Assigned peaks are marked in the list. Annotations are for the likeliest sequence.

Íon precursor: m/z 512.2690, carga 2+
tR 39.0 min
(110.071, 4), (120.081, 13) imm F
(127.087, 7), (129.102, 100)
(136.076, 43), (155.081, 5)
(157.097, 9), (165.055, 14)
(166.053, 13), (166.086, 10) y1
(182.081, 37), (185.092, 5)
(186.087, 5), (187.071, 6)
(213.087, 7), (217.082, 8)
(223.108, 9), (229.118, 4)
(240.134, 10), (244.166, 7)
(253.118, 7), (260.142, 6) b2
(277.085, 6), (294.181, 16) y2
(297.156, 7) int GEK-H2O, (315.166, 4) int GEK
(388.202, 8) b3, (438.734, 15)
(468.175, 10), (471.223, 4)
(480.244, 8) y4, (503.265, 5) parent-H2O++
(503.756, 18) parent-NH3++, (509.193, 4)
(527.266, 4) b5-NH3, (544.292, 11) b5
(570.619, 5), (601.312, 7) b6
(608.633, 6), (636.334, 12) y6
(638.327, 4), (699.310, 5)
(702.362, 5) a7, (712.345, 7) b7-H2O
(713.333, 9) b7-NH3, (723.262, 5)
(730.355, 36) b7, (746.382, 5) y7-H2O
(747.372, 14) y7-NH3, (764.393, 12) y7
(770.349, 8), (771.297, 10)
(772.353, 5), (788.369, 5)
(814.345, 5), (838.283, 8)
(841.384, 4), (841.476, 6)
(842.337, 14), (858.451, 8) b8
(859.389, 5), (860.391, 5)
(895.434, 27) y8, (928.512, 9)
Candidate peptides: {"KMQGVGEKF": "99%"}
PTMs: none | Formula: C45H74N12O13S | Intensity explained: 36% | Bond coverage: 7 of 8 | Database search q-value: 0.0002 | Source protein: Ubiquitin carboxyl-terminal hydrolase 22 (USP22, Q9UPT9) | Protein positions: 137-145 | Residues whose order the peaks leave open: G4-V5

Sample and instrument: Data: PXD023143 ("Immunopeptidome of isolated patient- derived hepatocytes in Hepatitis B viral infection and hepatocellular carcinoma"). Biological source: Homo sapiens. Sample conditions: extract: HLA-I bound peptides (immunoprecipitation). Note that the peptides were measured with no protease digestion. The fragmentation method was HCD, and the measurements were made on Orbitrap Fusion Lumos.